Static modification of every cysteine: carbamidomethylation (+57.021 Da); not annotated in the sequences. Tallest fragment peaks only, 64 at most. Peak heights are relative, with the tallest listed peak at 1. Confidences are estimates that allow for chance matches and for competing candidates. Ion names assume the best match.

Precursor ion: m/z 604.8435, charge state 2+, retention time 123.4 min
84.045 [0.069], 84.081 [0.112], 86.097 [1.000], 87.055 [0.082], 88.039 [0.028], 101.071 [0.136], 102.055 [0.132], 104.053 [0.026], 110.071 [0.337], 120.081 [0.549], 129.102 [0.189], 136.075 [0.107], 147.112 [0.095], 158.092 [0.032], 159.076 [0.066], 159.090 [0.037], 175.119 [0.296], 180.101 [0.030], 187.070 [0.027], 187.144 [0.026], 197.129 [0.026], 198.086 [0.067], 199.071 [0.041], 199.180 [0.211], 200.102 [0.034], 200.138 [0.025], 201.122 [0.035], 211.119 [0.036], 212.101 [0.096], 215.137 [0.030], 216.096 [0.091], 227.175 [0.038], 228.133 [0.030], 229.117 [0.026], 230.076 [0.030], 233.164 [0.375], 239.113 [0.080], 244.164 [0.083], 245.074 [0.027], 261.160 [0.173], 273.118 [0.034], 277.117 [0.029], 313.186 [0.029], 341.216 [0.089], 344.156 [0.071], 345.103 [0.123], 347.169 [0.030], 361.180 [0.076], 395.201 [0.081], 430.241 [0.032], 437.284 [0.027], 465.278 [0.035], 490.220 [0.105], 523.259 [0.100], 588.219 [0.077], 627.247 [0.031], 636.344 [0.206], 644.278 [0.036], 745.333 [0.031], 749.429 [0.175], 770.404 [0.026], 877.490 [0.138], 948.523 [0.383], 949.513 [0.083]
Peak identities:
- 175.119: y(1)
- 395.201: y(3)
- 523.259: y(4)
- 636.344: y(5)
- 749.429: y(6)
- 877.490: y(7)
- 948.523: y(8)
- 261.160: b(2)
- 158.092: y(1)-17
- 233.164: a(2)
- 199.180: int(LL-28)
- 200.102: int(AQ)
- 227.175: int(LL)
- 313.186: int(AQL)
- 347.169: int(FAQ)
- 84.045: imm(Q-17)
- 86.097: imm(L/I)
- 101.071: imm(Q)
- 120.081: imm(F)
- 136.075: imm(Y)
Best candidate: LFAQLLQGYR (prob. 0.99)
PTMs: none
Molecular formula: C57H89N15O14
Calculated mass: 1207.6713 Da
Error: +0.9 ppm
Bond coverage: 7 of 9
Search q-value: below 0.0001
Protein match: Myotubularin-related protein 5 (Sbf1, Q6ZPE2)
Protein positions: 374-383
Precursor neutral mass: 1207.672 Da
Order taken from the database: L1-F2, G8-Y9

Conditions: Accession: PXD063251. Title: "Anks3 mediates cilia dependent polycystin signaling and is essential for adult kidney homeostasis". Source organism: Mus musculus. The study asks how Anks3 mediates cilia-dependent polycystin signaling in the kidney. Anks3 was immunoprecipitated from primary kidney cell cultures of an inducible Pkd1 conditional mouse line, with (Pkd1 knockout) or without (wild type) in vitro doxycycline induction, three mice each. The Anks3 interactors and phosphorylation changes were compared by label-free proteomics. Conditions of this sample: strain: Pkd1 flox/flox; Pax8rtTA; TetOCre; material: primary kidney cell culture; extract: anti-Anks3 immunoprecipitate, 75 kDa gel band. The proteins underwent trypsin digestion. Analysis was carried out on Q Exactive Plus.